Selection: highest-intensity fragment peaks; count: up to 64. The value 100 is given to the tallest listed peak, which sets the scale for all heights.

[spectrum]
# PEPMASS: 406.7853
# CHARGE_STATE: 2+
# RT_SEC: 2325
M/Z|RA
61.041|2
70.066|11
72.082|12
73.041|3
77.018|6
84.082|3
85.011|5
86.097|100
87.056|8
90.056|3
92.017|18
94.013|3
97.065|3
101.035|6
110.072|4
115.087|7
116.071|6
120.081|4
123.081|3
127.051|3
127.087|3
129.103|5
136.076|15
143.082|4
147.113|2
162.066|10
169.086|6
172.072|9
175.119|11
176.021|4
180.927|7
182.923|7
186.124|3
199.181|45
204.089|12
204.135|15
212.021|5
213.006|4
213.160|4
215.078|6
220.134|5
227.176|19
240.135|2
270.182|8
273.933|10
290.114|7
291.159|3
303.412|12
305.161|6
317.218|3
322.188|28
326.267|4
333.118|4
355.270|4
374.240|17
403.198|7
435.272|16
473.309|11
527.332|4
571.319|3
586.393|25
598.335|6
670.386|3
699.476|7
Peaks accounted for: 86.097: imm. L/I, 199.181: a2, 586.393: y6, 227.176: b2, 374.240: y4, 204.135: y2, 72.082: imm. V, 473.309: y5, 270.182: int LVG, 699.476: y7, 129.103: y1-18, 213.160: int LV, 317.218: y3, 84.082: imm. K-17, 186.124: y2-18, 147.113: y1
Shortlist:
1. LLLVGLGK - confident
Monoisotopic mass: 811.5531 Da
Mass error: +3.6 ppm
Bonds covered: 7 of 7
From protein: Probable cytosol aminopeptidase (pepA, A0A0S4KS88)
Protein positions: 77-84
Taxon: Candidatus Nitrospira
Precursor neutral mass: 811.556 Da
Residues the ladder does not order: none

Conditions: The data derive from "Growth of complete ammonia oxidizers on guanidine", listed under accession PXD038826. This one is from Candidatus Nitrospira inopinata. For digestion, trypsin was used. Setup: Q Exactive HF, HCD.